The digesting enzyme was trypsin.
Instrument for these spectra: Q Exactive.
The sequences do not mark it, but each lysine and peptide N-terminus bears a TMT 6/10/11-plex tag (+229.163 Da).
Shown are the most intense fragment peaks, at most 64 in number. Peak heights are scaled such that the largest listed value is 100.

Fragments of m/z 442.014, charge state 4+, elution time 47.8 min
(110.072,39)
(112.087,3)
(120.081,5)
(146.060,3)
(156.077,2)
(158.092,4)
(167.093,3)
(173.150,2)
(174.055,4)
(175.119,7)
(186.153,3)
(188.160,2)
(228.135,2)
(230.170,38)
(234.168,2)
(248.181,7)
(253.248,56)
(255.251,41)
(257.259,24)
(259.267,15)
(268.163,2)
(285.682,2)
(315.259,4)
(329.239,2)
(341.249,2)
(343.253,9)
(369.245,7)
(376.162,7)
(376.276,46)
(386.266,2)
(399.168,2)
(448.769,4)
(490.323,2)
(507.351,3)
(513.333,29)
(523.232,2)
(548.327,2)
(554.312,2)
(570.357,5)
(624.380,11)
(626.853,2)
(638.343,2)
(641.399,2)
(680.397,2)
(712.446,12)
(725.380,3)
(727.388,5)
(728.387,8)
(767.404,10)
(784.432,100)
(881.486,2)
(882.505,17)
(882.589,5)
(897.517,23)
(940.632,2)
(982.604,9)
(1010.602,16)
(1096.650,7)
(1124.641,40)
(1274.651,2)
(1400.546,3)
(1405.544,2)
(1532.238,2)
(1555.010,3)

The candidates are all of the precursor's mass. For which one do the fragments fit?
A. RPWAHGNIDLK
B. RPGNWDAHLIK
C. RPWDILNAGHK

Answer: C
b and y ions matched: 3 for A, 2 for B and 10 for C.

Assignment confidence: 99%
Annotated peaks: 110.072 imm(H) | 112.087 imm(R-NH3) | 228.135 internal LN | 230.170 cleaved tag | 285.682 y3++ | 376.276 y1+ | 399.168 internal PWD | 513.333 y2+ | 554.312 b7-NH3++ | 570.357 y3+ | 626.853 b9++ | 641.399 y4+ | 767.404 b4-NH3+ | 784.432 b4+ | 897.517 b5+ | 982.604 a6+ | 1010.602 b6+ | 1096.650 a7+ | 1124.641 b7+